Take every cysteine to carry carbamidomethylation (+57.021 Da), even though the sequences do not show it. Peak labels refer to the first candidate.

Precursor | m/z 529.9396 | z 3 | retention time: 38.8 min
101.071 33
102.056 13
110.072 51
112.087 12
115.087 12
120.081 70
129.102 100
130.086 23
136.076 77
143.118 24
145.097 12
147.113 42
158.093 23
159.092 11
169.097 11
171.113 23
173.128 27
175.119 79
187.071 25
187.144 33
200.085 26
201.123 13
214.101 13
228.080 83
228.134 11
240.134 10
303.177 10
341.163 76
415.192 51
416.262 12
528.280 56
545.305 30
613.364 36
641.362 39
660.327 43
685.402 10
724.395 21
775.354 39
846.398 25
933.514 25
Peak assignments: 175.119 [y1 +R] | 303.177 [y2 +Q] | 416.262 [y3 +L] | 545.305 [y4 +E] | 660.327 [y5 +D] | 775.354 [y6 +D] | 846.398 [y7 +A] | 415.192 [b3 +REE] | 528.280 [b4 +L] | 641.362 [b5 +L] | 158.093 [y1-NH3] | 724.395 [b6-H2O] | 613.364 [a5] | 101.071 [immonium Q] | 102.056 [immonium E] | 112.087 [immonium R-NH3]
Assignment: REELLTADDELQR [99%]
Monoisotopic mass: 1586.7900 Da | Share of listed intensity explained: 39% | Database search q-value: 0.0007 | Observed mass: 1586.797 Da | Residues whose order the peaks leave open: R1-E3

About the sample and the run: Proteins were cut into peptides with trypsin. For these measurements the instrument was Q Exactive HF and fragmentation was done by HCD.